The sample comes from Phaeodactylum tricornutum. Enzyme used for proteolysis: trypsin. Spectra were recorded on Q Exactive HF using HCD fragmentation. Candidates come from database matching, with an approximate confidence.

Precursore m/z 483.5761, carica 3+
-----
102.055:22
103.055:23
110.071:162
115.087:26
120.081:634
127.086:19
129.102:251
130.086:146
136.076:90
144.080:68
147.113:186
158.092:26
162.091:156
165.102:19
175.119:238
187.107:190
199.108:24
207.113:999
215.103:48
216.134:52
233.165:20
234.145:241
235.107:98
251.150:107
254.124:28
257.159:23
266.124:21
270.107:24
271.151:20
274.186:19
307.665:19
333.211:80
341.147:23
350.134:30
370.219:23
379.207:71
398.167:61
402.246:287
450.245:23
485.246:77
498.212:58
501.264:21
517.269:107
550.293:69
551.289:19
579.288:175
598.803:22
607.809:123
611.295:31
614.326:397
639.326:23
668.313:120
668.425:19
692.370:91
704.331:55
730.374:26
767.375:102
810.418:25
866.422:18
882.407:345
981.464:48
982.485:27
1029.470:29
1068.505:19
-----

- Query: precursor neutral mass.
  Mass (neutral) 1447.706 Da, computed as (m/z − 1.00728) × 3.

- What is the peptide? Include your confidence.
  SFDVNRPGQDVSK, probability 99%

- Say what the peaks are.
  y1+ = 147.113, y2+ = 234.145, y3+ = 333.211, y7+ = 730.374, y10++ = 550.293, y11++ = 607.809, b2+ = 235.107, b3+ = 350.134, y1-H2O+ = 129.102, y1-NH3+ = 130.086, y2-H2O+ = 216.134, y11-H2O++ = 598.803, a2+ = 207.113, int VS = 187.107, int DV = 215.103, int NR = 271.151, int VNR = 370.219, int PGQD = 398.167, int DVNR = 485.246, imm F = 120.081

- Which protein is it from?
  protein-synthesizing GTPase (PHATRDRAFT_42307, B7GB16), residues 244 to 256.

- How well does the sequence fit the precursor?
  m/z (calc) = 483.5758; error = +0.6 ppm.